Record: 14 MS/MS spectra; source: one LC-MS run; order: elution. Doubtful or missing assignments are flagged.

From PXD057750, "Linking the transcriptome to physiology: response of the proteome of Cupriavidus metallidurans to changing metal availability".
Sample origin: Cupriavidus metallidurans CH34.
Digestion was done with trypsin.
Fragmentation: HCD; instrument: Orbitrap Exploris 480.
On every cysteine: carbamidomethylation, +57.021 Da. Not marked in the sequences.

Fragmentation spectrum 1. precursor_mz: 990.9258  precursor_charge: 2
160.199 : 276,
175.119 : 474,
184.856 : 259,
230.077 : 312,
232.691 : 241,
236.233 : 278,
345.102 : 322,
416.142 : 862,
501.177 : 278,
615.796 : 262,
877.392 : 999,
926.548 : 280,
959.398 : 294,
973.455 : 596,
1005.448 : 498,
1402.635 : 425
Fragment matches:
230.077,b2
345.102,b3
416.142,b4
501.177,int(PACGD)
877.392,y8
1005.448,y10
Likeliest peptide: NDDAVGTGM[Oxidation]VGAPACGDVMK, 0.90
Mass error: -0.8 ppm; Bond coverage: 5 of 19

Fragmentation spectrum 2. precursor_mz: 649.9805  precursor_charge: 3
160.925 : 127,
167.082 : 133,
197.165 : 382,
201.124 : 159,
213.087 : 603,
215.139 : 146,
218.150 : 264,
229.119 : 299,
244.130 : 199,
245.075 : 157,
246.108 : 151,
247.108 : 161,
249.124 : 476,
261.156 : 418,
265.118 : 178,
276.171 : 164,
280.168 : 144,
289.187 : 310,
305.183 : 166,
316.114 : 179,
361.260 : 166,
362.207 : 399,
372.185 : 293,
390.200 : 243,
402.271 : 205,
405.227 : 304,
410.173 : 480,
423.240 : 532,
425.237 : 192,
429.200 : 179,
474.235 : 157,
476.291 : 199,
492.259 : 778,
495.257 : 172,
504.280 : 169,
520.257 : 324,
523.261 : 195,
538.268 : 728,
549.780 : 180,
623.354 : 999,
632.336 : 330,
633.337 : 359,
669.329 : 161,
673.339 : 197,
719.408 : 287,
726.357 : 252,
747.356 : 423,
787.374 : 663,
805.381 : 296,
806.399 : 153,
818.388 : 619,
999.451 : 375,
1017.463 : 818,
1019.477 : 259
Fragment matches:
244.130,y2-17
261.156,y2
265.118,a2
316.114,int(ADE)
372.185,y3-18
390.200,y3
429.200,int(IADE)
632.336,y5
673.339,b5-18
747.356,y6
787.374,b6-18
805.381,b6
818.388,y7
999.451,b8-18
1017.463,b8
Likeliest peptide: EYLRENPDIADEIENK, 0.90
Mass error: -1.3 ppm; Bond coverage: 7 of 15

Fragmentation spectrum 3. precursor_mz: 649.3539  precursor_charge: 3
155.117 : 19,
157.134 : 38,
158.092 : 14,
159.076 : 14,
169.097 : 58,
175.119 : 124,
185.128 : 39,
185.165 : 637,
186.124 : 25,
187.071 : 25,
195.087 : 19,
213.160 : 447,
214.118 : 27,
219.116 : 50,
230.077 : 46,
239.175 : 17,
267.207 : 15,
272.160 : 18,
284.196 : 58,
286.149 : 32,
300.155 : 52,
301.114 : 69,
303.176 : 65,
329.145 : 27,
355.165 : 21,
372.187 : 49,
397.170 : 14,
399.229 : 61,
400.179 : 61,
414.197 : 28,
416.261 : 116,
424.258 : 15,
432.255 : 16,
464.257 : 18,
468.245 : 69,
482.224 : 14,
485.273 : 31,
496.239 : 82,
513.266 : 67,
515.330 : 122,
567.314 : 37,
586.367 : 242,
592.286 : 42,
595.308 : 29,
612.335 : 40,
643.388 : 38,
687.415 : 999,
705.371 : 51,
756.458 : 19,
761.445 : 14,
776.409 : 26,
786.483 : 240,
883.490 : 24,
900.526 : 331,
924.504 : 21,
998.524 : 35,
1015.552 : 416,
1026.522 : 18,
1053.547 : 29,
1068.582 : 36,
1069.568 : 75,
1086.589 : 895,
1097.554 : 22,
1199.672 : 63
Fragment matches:
158.092,y1-17
175.119,y1
432.255,y4
592.286,y5
612.335,b14-18^2
643.388,b7
705.371,y6
756.458,b8
776.409,y7
Likeliest peptide: KSVALSGIAAGNTALCTVGR, 0.90
Mass error: -0.8 ppm; Bond coverage: 7 of 19

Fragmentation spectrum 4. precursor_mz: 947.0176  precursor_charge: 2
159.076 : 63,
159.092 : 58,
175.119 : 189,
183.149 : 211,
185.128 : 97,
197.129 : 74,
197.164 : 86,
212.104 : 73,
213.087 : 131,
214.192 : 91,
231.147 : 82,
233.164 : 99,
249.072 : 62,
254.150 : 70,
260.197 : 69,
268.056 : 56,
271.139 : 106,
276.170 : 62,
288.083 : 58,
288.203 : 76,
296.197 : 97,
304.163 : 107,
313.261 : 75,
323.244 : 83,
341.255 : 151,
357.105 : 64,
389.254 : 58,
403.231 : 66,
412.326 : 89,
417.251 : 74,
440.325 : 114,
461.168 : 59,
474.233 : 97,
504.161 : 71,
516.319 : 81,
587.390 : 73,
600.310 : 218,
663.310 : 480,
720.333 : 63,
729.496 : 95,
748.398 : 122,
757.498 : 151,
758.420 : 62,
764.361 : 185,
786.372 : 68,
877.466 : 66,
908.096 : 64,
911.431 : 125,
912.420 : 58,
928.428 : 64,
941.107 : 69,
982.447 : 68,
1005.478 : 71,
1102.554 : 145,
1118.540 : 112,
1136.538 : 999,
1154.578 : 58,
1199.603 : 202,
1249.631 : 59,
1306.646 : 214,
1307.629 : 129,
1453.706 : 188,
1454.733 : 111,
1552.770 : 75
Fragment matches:
159.076,int(SA)
214.192,a2
313.261,a3
323.244,b3-18
341.255,b3
403.231,int(VVFG)
412.326,a4
417.251,int(VFGL)
440.325,b4
474.233,int(PGAFT)
587.390,b5
663.310,y6
757.498,b7
764.361,y7
911.431,y8
1118.540,y11-18
1136.538,y11
1249.631,y12
1306.646,y13
1453.706,y14
1552.770,y15
Likeliest peptide: KIVVFGLPGAFTPTCSAK, 0.90
Mass error: -1.2 ppm; Bond coverage: 8 of 17

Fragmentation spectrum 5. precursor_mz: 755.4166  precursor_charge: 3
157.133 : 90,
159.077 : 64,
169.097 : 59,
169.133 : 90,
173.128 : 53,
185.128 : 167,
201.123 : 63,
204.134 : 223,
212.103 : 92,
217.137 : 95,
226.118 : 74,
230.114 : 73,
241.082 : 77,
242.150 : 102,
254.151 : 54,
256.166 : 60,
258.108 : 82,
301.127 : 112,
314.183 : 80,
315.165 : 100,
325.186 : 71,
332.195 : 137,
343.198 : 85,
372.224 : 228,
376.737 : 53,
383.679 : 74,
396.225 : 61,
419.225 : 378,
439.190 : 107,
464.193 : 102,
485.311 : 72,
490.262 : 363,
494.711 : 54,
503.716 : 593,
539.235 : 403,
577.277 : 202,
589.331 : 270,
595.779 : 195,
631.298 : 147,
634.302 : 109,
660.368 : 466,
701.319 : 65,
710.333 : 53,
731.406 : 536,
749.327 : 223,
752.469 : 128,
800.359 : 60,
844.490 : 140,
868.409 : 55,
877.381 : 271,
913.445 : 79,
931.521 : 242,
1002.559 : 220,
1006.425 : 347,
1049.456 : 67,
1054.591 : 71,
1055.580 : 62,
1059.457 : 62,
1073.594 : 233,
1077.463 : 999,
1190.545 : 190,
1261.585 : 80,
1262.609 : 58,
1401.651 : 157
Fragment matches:
217.137,a2
372.224,y3
376.737,y7^2
485.311,y4
752.469,y7
800.359,b8
913.445,b9
931.521,y19^2
1054.591,y11
Likeliest peptide: LMSANPDAILIAGSGTPAVLPQK, 0.90
Mass error: +1.5 ppm; Bond coverage: 7 of 22
Likely also present: HYYLGDQEAIAASLAAVASQGK [z=3] - y2 204.134, b2 301.127, y3 332.195, y4 419.225, b3 464.193, y5 490.262, b4 577.277, y6 589.331, b5 634.302, y7 660.368, y8 731.406, b6 749.327, y9 844.490, b7 877.381, y11 1002.559, b8 1006.425, y12 1073.594, b9 1077.463, b10 1190.545, b11 1261.585

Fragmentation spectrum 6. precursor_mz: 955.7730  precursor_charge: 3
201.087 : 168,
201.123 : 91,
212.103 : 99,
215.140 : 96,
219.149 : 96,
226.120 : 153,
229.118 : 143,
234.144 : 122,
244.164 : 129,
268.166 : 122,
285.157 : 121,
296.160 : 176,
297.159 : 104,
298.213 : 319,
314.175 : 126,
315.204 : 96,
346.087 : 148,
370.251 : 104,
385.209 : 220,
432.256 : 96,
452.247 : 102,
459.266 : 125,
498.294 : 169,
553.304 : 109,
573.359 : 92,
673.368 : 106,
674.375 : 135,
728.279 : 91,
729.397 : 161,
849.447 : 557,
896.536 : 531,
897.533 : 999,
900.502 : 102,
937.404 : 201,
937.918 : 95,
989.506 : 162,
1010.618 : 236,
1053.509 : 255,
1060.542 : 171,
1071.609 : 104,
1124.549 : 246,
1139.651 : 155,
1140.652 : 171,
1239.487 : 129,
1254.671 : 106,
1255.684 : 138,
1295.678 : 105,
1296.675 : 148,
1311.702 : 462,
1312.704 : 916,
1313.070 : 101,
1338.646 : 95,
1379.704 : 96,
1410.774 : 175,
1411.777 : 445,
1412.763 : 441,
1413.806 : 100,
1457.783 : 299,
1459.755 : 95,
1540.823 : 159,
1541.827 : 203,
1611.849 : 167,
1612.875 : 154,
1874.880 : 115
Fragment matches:
234.144,y2
268.166,a3
296.160,b3
452.247,y4
553.304,y5
728.279,b7
849.447,y8
989.506,y10-64
1053.509,y10
1060.542,y11-64
1124.549,y11
1239.487,b12-17
1379.704,y14
Likeliest peptide: [Gln->pyro-Glu]-QAIDDDSNQTGQMVAALAGM[Oxidation]PQATFASK, 0.90
Mass error: +0.5 ppm; Bond coverage: 9 of 27

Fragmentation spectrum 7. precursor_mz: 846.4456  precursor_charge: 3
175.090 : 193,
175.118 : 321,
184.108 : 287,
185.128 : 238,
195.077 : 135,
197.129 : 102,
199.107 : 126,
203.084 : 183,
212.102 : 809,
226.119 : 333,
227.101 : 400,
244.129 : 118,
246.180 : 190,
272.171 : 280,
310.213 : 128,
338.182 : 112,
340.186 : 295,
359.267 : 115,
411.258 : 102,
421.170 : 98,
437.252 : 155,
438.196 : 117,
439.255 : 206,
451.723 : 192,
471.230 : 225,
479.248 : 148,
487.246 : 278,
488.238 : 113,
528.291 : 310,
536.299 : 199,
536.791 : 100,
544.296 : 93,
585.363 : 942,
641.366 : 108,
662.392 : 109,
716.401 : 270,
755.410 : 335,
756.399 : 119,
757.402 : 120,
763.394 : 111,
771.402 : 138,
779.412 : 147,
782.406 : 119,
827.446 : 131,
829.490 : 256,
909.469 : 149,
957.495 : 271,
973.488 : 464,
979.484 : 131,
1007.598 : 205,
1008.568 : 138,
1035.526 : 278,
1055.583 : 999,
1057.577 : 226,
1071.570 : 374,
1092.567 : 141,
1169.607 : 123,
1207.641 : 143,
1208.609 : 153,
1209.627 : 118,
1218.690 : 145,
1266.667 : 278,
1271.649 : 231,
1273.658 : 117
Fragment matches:
175.090,a2
203.084,b2
246.180,y2
310.213,int(PLV)
340.186,int(PEI)
359.267,y3
438.196,int(PNPE)
439.255,int(PELV)
451.723,b8^2
471.230,int(PEIM)
487.246,b9^2
528.291,y9^2
585.363,y5
641.366,int(PLVM[Oxidation]AL)
716.401,y6
755.410,b7
829.490,y7
973.488,b9
1055.583,y9
1169.607,y10
1266.667,y11
1271.649,b12
Likeliest peptide: MADKPLVM[Oxidation]ALANPNPEIMPELVK, 0.98
Mass error: +1.8 ppm; Bond coverage: 12 of 22

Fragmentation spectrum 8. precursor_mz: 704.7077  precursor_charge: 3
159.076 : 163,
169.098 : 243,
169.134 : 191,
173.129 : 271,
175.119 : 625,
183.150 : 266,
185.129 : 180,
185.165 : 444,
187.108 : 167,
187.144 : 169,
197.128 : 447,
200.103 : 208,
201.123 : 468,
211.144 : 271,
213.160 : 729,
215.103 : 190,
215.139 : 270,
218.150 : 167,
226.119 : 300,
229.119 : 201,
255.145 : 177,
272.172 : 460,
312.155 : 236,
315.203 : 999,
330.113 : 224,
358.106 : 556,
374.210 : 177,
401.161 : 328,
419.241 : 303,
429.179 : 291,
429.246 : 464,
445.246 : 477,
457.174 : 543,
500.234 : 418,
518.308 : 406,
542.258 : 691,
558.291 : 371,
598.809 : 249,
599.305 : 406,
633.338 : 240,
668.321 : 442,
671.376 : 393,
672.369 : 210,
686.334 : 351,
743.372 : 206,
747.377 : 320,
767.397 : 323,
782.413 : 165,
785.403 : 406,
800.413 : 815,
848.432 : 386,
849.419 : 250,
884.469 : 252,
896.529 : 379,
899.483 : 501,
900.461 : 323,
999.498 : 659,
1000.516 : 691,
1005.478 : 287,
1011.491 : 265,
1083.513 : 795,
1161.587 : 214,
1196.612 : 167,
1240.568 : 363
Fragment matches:
169.134,a2
197.128,b2
201.123,y2-17
218.150,y2
315.203,y3
429.246,y4
500.234,b5
558.291,y5
599.305,b6
668.321,b7-18
671.376,y6
686.334,b7
767.397,b8-18
782.413,y7-18
785.403,b8
800.413,y7
884.469,b9
899.483,y8
999.498,b10
Likeliest peptide: VPTSDVSVVDLTVELENPAK, 0.98
Mass error: +0.7 ppm; Bond coverage: 14 of 19

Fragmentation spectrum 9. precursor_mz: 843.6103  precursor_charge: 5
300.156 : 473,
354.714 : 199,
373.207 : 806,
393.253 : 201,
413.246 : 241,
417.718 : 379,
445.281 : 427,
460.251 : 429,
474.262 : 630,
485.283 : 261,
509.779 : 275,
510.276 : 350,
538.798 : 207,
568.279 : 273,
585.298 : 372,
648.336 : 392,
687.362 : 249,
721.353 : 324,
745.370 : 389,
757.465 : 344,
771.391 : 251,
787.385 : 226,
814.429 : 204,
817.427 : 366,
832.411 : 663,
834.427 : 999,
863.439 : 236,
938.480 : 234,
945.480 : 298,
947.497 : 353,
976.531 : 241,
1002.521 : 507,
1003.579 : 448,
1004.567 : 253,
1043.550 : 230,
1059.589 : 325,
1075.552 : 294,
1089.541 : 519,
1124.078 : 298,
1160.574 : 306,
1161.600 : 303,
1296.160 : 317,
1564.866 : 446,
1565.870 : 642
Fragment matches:
300.156,int(EAV)
373.207,y3
417.718,b7^2
445.281,int(FALL)
474.262,b8^2
509.779,b9^2
510.276,b9^2 13C
648.336,b12^2
721.353,b6
745.370,y7
832.411,y8
834.427,b7
945.480,y9
947.497,b8
1002.521,y10
1075.552,b10
1089.541,y11
1124.078,b21^2
1160.574,y12
Likeliest peptide: EVHHFALLAGYGAEAVHPYLAMETLADM[Oxidation]ASGLSGDLSPEK, 0.50; EVHHFALLAGYGAEAVHPYLAM[Oxidation]ETLADMASGLSGDLSPEK, 0.35
Localization is not certain.

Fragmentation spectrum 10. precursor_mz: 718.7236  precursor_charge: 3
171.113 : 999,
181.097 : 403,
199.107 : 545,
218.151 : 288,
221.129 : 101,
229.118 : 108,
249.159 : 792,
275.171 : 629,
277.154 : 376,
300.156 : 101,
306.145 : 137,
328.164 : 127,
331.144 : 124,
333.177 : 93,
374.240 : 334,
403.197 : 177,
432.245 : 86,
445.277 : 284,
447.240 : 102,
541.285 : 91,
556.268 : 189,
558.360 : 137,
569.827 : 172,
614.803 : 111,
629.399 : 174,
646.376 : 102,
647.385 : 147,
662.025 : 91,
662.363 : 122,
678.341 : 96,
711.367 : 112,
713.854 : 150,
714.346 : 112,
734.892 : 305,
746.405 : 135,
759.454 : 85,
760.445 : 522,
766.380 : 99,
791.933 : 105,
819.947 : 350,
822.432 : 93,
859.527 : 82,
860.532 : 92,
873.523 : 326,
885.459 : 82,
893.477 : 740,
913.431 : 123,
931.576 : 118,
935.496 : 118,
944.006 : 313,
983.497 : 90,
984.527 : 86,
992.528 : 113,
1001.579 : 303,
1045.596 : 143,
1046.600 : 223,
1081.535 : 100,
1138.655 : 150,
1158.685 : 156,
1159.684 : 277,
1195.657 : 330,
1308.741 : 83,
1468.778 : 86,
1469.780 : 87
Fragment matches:
171.113,b2
181.097,int(PT-18)
199.107,int(PT)
218.151,y2
275.171,y3
306.145,int(TFG)
331.144,int(GIC)
374.240,y4
403.197,int(PTFG)
445.277,y5
558.360,y6
569.827,y11^2
629.399,y7
662.025,y19^3
662.363,y19^3 13C
734.892,y14^2
760.445,y8
819.947,y16^2
873.523,y9
893.477,y17^2
935.496,y18-17^2
944.006,y18^2
992.528,y19^2
1001.579,y10
1138.655,y11
1195.657,y12
1308.741,y13
1468.778,y14
1469.780,y14 13C
Likeliest peptide: GIPTFGICLGHQIMALAVGAK, 0.99
Mass error: +0.0 ppm; Bond coverage: 17 of 20

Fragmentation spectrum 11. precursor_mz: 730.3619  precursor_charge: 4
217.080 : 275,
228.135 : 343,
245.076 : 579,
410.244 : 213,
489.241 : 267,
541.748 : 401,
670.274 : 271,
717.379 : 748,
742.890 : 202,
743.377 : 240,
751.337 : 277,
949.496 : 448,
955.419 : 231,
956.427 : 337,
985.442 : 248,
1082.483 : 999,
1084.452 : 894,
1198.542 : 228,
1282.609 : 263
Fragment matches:
217.080,int(ED-28)
228.135,int(VGA)
245.076,int(ED)
489.241,y4
541.748,y9^2
670.274,b6
751.337,y6
955.419,b9
985.442,y8
1082.483,y9
1084.452,b10
1282.609,y11
Likeliest peptide: [Gln->pyro-Glu]-QRAEDSLGDELVGAVITVPAYFDDAQR, 0.90
Mass error: +3.1 ppm; Bond coverage: 8 of 26

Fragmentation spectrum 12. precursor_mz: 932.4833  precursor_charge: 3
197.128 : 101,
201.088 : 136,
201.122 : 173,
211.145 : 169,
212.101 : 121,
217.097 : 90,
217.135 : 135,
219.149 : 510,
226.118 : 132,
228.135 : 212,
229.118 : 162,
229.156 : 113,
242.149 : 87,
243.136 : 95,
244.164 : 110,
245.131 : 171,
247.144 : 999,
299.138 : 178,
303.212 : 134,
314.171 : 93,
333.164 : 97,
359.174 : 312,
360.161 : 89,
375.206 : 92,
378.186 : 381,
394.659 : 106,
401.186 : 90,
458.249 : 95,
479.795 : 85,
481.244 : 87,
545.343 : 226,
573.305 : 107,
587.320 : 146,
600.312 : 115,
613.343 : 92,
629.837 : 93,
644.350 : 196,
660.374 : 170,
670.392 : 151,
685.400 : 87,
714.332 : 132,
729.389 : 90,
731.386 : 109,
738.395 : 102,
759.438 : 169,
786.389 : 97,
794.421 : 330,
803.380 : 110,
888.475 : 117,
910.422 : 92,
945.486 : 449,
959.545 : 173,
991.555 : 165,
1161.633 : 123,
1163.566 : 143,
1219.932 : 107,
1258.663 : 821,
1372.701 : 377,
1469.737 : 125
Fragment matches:
201.088,b2
587.320,y6
644.350,y7
888.475,y9
945.486,y10
1372.701,y14
Likeliest peptide: AEFGVNSPNSPILPGAWLGMLGGGQLGR, 0.60

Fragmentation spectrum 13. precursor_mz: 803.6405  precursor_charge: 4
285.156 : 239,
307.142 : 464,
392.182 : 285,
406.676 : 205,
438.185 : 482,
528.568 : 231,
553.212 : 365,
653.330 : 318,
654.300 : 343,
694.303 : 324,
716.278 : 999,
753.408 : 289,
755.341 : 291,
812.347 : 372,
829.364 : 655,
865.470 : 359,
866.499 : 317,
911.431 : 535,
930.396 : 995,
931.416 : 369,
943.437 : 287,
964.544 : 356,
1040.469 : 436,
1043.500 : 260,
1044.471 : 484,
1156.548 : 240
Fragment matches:
285.156,int(GVQ)
307.142,y2
392.182,int(IYD)
406.676,b8^2
438.185,y3
553.212,y4
694.303,b13^2
716.278,y5
755.341,b7
812.347,b8
829.364,y6
911.431,b9
930.396,y7
943.437,b18^2
1040.469,b10
1043.500,y8
Likeliest peptide: TETHGQTGVEM[Oxidation]EALTGVQVALLTIYDMCK, 0.90
Mass error: +2.6 ppm; Bond coverage: 13 of 28

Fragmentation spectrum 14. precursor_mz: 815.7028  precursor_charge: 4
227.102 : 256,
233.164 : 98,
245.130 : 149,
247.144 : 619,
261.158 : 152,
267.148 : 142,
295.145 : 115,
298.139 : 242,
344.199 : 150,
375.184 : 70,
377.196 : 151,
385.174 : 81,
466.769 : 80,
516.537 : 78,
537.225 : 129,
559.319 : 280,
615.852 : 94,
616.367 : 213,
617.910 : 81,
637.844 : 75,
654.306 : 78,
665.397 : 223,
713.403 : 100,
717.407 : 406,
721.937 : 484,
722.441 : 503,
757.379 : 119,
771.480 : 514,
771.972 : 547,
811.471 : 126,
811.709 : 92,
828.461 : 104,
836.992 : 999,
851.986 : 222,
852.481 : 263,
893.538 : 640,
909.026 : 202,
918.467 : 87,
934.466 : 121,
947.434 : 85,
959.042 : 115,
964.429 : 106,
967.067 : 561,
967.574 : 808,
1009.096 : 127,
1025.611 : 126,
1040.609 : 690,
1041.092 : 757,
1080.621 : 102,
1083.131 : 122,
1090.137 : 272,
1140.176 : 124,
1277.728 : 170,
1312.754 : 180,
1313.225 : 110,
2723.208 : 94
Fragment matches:
227.102,int(PE)
233.164,int(FI-28)
245.130,int(IM)
247.144,b2
261.158,int(FI)
267.148,int(FF-28)
295.145,int(FF)
298.139,int(PEA)
344.199,int(IMV)
385.174,int(PEAS)
559.319,y10^2
615.852,y11^2
665.397,y12^2
713.403,y26^4
717.407,y7
721.937,y13^2
722.441,y13^2 13C
771.480,y14^2
836.992,y15^2
893.538,y16^2
964.429,b9-18
967.067,y17^2
967.574,y17^2 13C
1040.609,y18^2
1090.137,y19^2
1312.754,y24^2
Likeliest peptide: VFYPEASSTVVFFIMVIVLMLRPAGLFGR, 0.90
Mass error: +3.7 ppm; Bond coverage: 14 of 28